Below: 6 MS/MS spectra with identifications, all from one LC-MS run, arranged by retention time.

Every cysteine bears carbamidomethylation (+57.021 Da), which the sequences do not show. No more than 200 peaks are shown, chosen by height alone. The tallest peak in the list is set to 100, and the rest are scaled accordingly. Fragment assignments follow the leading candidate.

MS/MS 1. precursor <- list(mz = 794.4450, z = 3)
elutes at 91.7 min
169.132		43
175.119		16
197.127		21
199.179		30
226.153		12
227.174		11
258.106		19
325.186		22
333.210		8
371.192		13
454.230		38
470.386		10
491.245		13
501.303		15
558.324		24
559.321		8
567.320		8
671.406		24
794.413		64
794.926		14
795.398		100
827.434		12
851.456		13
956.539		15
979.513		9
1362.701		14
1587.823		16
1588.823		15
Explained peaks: [(333.210, "y3 +SVK"), (501.303, "y5 +PA"), (558.324, "y6 +G"), (671.406, "y7 +I"), (956.539, "y10 +GLD"), (1362.701, "y13 +GWY"), (1587.823, "y15 +PK"), (979.513, "y18(2+) +QEI"), (227.174, "b2 +IL"), (199.179, "a2"), (169.132, "PV-28 internal"), (197.127, "PV internal"), (226.153, "PK internal"), (258.106, "QE internal"), (325.186, "PVQ internal"), (371.192, "QEI internal"), (454.230, "PVQE internal"), (1588.823, "y15 13C")]
Peptide call: ILPVQEIPKGWYGLDIGPASVK at M+1
Conf.: fairly high, 90%
Molecular formula: C113H178N26O30
Bond coverage: 9 of 21
Order not shown by the fragments: P3-V4, Q5-I7, P8-K9, G10-Y12, G13-D15, P18-A19, S20-K22

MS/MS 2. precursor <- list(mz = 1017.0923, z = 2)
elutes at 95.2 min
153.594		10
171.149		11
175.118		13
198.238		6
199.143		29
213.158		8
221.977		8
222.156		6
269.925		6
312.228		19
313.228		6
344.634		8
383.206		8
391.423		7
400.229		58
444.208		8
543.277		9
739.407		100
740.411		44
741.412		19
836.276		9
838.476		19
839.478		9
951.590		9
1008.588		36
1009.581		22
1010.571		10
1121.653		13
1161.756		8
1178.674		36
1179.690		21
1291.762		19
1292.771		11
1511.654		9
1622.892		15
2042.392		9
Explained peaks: [(175.118, "y1 +R"), (400.229, "y4 +PAG"), (739.407, "y7 +PLE"), (838.476, "y8 +V"), (1008.588, "y10 +GL"), (1121.653, "y11 +L"), (1178.674, "y12 +G"), (1291.762, "y13 +L"), (199.143, "b2 +VV"), (312.228, "b3 +I"), (383.206, "y4-17"), (171.149, "a2"), (213.158, "VI internal"), (444.208, "SNEL internal"), (313.228, "b3 13C"), (740.411, "y7 13C"), (741.412, "y7 13C2"), (839.478, "y8 13C"), (1292.771, "y13 13C")]
Peptide call: VVIVSNELGLGLVPLEPAGR at M+1
Conf.: fairly high, 95%
Other possibilities: VVIVSN(+0.98)ELGLGLVPLEPAGR [very low, 5%]
The extra dalton could be deamidation or an isotope peak.
Molecular formula: C92H158N24O27
Bond coverage: 10 of 19
Order not shown by the fragments: V4-E7, G11-L12, P14-E16, P17-G19

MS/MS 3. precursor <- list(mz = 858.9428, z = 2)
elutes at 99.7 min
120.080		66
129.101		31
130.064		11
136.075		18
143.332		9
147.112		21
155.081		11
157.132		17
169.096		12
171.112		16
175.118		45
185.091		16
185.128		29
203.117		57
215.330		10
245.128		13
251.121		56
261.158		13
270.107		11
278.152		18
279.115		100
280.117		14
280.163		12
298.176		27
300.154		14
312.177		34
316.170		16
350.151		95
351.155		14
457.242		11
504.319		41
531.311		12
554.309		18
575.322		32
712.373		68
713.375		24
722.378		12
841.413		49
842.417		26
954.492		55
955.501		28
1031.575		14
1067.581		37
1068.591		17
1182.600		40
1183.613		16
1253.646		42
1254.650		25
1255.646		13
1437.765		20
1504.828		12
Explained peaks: [(175.118, "y1 +R"), (312.177, "y2 +H"), (554.309, "y4 +LE"), (712.373, "y6 +GT"), (841.413, "y7 +E"), (954.492, "y8 +L"), (1067.581, "y9 +L"), (1182.600, "y10 +D"), (1253.646, "y11 +A"), (1437.765, "y13 +AL"), (279.115, "b2 +FM"), (350.151, "b3 +A"), (251.121, "a2"), (157.132, "AL-28 internal"), (185.128, "AL internal"), (300.154, "LAD internal"), (316.170, "MAL internal"), (120.080, "immonium F"), (280.117, "b2 13C"), (351.155, "b3 13C"), (713.375, "y6 13C"), (842.417, "y7 13C"), (955.501, "y8 13C"), (1068.591, "y9 13C"), (1183.613, "y10 13C"), (1254.650, "y11 13C"), (1255.646, "y11 13C2")]
Peptide call: FMALADLLEGTLEHR at M+1
Conf.: high, 99%
Molecular formula: C76H122N20O23S
Bond coverage: 11 of 14
Order not shown by the fragments: F1-M2, G10-T11, L12-E13

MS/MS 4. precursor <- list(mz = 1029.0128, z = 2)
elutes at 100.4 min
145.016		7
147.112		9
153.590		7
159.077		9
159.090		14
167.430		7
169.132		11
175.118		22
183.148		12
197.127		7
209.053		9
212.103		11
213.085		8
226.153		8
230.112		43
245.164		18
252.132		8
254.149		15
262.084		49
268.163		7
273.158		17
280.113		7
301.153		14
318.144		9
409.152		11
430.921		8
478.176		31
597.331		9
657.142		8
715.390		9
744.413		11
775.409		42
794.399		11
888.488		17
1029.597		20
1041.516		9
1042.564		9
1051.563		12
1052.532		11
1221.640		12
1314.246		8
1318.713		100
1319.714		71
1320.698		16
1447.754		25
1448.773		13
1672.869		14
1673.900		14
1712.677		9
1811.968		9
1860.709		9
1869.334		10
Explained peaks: [(175.118, "y1 +R"), (775.409, "y7"), (888.488, "y8 +L"), (1051.563, "y9 +Y"), (1318.713, "y12 +PGI"), (1447.754, "y13 +E"), (262.084, "b2 +TC"), (409.152, "b3 +F"), (478.176, "b4-18"), (268.163, "PGI internal"), (1319.714, "y12 13C")]
Peptide call: TCFSIEPGIYLPGEFGIR at M+1
Conf.: high, 99%
Molecular formula: C95H142N22O27S
Bond coverage: 8 of 17
Order not shown by the fragments: T1-C2, S4-I5, P7-I9, P12-I17

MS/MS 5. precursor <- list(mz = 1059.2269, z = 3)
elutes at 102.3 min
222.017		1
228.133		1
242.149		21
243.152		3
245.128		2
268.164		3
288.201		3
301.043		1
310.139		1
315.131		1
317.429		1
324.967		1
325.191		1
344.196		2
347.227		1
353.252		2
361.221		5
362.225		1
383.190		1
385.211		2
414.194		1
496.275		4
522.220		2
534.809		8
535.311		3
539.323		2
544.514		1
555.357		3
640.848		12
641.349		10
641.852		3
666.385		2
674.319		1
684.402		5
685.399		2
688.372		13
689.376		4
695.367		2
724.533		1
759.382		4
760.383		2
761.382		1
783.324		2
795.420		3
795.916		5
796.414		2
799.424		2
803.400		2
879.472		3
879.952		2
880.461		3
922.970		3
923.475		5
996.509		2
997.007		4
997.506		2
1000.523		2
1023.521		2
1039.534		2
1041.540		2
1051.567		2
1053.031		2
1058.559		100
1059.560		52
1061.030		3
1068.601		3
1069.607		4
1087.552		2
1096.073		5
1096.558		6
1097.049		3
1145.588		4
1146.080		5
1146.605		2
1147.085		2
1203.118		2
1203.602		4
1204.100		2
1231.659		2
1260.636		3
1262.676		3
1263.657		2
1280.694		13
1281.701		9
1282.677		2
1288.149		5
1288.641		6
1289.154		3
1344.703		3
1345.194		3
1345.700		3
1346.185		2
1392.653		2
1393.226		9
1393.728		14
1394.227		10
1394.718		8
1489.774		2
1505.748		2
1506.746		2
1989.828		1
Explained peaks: [(555.357, "y5"), (684.402, "y6 +E"), (799.424, "y7 +D"), (1068.601, "y9 +LR"), (534.809, "y9(2+)"), (1280.694, "y11 +PD"), (640.848, "y11(2+)"), (795.420, "y14(2+) +PPD"), (879.472, "y16(2+) +PA"), (922.970, "y17(2+) +S"), (996.509, "y18(2+) +F"), (1096.073, "y20(2+) +AQ"), (1145.588, "y21(2+) +V"), (1203.118, "y22(2+) +D"), (1288.149, "y24(2+) +GL"), (1344.703, "y25(2+) +I"), (1393.226, "y26(2+) +P"), (242.149, "b3 +VAA"), (666.385, "y6-18"), (1051.567, "y9-17"), (1262.676, "y11-18"), (1263.657, "y11-17"), (1087.552, "y20-17(2+)"), (1058.559, "parent(3+)"), (245.128, "FP internal"), (268.164, "PIG internal"), (310.139, "PPD internal"), (414.194, "DVAQ internal"), (496.275, "PIGLD internal"), (522.220, "PPDPD internal"), (243.152, "b3 13C"), (535.311, "y9(2+) 13C"), (641.349, "y11(2+) 13C"), (641.852, "y11(2+) 13C2"), (685.399, "y6 13C"), (795.916, "y14(2+) 13C"), (796.414, "y14(2+) 13C2"), (923.475, "y17(2+) 13C"), (997.007, "y18(2+) 13C"), (997.506, "y18(2+) 13C2"), (1069.607, "y9 13C"), (1146.080, "y21(2+) 13C"), (1281.701, "y11 13C"), (1288.641, "y24(2+) 13C"), (1289.154, "y24(2+) 13C2"), (1345.194, "y25(2+) 13C"), (1345.700, "y25(2+) 13C2"), (1393.728, "y26(2+) 13C"), (1394.227, "y26(2+) 13C2"), (1394.718, "y26(2+) 13C3")]
Peptide call: VAAFPIGLDVAQFSPAPPDPDLRDELGLPR at M+2
Conf.: high, 99%
Molecular formula: C145H225N37O43
Bond coverage: 16 of 29
Order not shown by the fragments: V1-A3, G7-L8, A11-Q12, P15-A16, P17-D19, P20-D21, L22-R23, L26-R30

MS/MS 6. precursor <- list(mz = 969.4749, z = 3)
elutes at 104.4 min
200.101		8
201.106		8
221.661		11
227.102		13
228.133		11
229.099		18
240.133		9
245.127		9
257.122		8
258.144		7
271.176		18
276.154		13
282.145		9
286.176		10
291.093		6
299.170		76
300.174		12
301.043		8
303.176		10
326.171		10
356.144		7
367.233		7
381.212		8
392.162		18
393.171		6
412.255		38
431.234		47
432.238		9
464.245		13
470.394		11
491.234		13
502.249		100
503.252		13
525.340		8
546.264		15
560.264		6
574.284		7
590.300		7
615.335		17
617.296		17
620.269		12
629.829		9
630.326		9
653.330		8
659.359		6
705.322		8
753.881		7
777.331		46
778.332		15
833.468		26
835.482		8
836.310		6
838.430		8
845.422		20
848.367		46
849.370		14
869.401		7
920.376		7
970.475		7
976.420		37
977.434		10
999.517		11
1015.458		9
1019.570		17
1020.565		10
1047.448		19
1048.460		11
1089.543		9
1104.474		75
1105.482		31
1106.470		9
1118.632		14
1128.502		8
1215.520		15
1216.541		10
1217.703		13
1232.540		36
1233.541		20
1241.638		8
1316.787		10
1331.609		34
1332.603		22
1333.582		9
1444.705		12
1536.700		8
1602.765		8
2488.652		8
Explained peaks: [(303.176, "y3 +GAR"), (431.234, "y4 +Q"), (546.264, "y5 +D"), (617.296, "y6 +A"), (777.331, "y7 +C"), (848.367, "y8 +A"), (976.420, "y9 +Q"), (1047.448, "y10 +A"), (1104.474, "y11 +G"), (1232.540, "y12 +Q"), (1331.609, "y13 +V"), (1444.705, "y14 +I"), (1602.765, "y16 +GT"), (299.170, "b3 +NAL"), (412.255, "b4 +L"), (525.340, "b5 +L"), (1215.520, "y12-17"), (282.145, "b3-17"), (838.430, "b8-64"), (271.176, "a3"), (200.101, "AQ internal"), (228.133, "VQ internal"), (257.122, "QGA internal"), (300.174, "b3 13C"), (432.238, "y4 13C"), (778.332, "y7 13C"), (849.370, "y8 13C"), (1048.460, "y10 13C"), (1105.482, "y11 13C"), (1233.541, "y12 13C"), (1332.603, "y13 13C")]
Peptide call: NALLLDDM(+15.99)IDTAGTIVQGAQACADQGAR at M+2
Conf.: fairly high, 90%
Molecular formula: C118H198N36O45S2
Bond coverage: 16 of 27
Order not shown by the fragments: N1-L3, D6-A12, G13-T14, G26-R28

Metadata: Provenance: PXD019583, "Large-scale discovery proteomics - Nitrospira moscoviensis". The sample material stems from Nitrospira moscoviensis. Experimental condition: run type: fraction series; strain: M-1; genome: NZ_CP011801.1; material: cells; medium: NOB mineral salts medium with nitrite; setting: membrane bioreactor, steady state; extract: soluble protein fraction, high pH reversed-phase fractionated; fraction: high pH fraction 7. Proteolysis was carried out with trypsin. Acquired on Q Exactive.